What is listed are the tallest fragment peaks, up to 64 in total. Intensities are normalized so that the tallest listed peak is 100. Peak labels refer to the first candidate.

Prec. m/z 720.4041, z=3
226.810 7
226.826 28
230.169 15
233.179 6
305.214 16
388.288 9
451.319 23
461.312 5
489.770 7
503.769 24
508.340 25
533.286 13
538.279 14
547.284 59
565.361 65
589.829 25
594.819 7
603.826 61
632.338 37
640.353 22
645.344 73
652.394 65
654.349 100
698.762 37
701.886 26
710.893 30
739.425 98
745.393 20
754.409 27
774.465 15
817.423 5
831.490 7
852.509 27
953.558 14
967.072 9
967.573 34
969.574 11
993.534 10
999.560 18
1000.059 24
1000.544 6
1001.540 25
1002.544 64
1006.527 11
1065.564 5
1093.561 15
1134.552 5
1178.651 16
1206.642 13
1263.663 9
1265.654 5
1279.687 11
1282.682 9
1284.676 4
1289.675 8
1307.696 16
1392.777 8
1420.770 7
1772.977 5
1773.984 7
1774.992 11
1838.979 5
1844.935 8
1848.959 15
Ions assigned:
451.319: y1 +K[TMTpro]
508.340: y2 +G
565.361: y3 +G
652.394: y4 +S
739.425: y5 +S
852.509: y6 +L
953.558: y7 +T
461.312: b1 +[TMTpro]-R
1006.527: b6
503.769: b6++
1093.561: b7 +S
547.284: b7++
1206.642: b8 +L
603.826: b8++
1307.696: b9 +T
654.349: b9++
1420.770: b10 +L
710.893: b10++
754.409: b11++ +S
538.279: b7-H2O++
594.819: b8-H2O++
1289.675: b9-H2O
645.344: b9-H2O++
701.886: b10-H2O++
817.423: b13-H2O++
1065.564: a7
1178.651: a8
1392.777: a10
305.214: tag ion
Leading candidate: [TMTpro]-RSPMTESLTLSSGGK[TMTpro] (prob. 99%)
Calculated monoisotopic mass: 2158.1913 Da
Matched intensity: 61%
Bonds covered: 10 of 14
Protein match: Biopolymer transporter ExbD (Bd0418, Q6MQP2)
Protein's organism: Bdellovibrio bacteriovorus
Observed mass: 2158.190 Da
Residues whose order the peaks leave open: S2-E6

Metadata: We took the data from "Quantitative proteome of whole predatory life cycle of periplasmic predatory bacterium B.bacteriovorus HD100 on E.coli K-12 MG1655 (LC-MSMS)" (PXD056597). Taxon: Bdellovibrio bacteriovorus HD100. Sample conditions: strain: HD100 and K-12 MG1655; material: cell pellet; genotype: wild type; medium: Ca/HEPES buffer. Proteins were proteolysed with trypsin. The instrument in this experiment was Orbitrap Fusion Lumos.